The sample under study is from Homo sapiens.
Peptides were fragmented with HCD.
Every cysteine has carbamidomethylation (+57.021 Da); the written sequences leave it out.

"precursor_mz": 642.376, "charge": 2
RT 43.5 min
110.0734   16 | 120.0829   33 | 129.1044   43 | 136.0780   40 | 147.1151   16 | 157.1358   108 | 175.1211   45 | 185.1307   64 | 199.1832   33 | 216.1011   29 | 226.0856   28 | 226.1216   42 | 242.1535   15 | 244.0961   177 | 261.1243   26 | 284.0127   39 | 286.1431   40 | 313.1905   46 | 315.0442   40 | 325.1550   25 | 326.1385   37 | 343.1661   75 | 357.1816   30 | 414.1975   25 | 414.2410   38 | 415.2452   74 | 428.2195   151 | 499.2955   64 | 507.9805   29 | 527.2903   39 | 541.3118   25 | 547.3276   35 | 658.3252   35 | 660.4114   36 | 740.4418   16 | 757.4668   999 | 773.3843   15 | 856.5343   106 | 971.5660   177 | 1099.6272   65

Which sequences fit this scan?
1. ALQDVPLSSVVR - very strong, 99%

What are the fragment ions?
157.1358 a2
175.1211 y1
185.1307 b2
216.1011 int QD-CO
242.1535 int LQ
244.0961 int QD
313.1905 b3
343.1661 int QDV
357.1816 int LQD
428.2195 b4
499.2955 a5
527.2903 b5
541.3118 y10-H2O^2
547.3276 y5
660.4114 y6
740.4418 y7-NH3
757.4668 y7
856.5343 y8
971.5660 y9
1099.6272 y10